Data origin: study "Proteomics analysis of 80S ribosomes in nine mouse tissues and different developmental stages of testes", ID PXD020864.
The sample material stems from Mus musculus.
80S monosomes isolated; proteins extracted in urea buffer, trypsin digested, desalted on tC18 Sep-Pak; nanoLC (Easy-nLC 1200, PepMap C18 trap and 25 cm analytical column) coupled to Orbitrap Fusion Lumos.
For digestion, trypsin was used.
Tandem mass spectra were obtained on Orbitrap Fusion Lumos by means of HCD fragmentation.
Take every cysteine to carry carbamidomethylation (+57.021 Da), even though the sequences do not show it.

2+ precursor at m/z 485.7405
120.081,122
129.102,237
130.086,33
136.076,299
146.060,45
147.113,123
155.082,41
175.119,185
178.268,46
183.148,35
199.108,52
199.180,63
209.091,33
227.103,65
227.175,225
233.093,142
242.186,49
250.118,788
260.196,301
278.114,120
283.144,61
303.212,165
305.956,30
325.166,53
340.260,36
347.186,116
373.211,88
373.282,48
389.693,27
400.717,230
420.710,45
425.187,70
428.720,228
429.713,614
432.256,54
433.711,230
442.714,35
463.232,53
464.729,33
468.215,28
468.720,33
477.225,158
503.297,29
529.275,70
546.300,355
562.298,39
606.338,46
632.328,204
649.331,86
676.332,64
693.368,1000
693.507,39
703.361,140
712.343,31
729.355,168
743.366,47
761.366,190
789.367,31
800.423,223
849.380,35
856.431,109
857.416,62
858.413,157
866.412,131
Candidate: NYFNEKR 99%
Mods: none
Theoretical neutral mass: 969.4668 Da
Matched intensity: 45%
Bonds covered: 6 of 6
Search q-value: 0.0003
Species: Mus musculus
Precursor neutral mass: 969.466 Da
Order not shown by the fragments: none
Identified fragments:
120.081,immonium F
136.076,immonium Y
175.119,y_1
250.118,a_2
278.114,b_2
303.212,y_2
347.186,y_5^2+
425.187,b_3
428.720,y_6^2+
432.256,y_3
477.225,prec-NH3^2+
529.275,y_4-NH3
546.300,y_4
676.332,y_5-NH3
693.368,y_5
856.431,y_6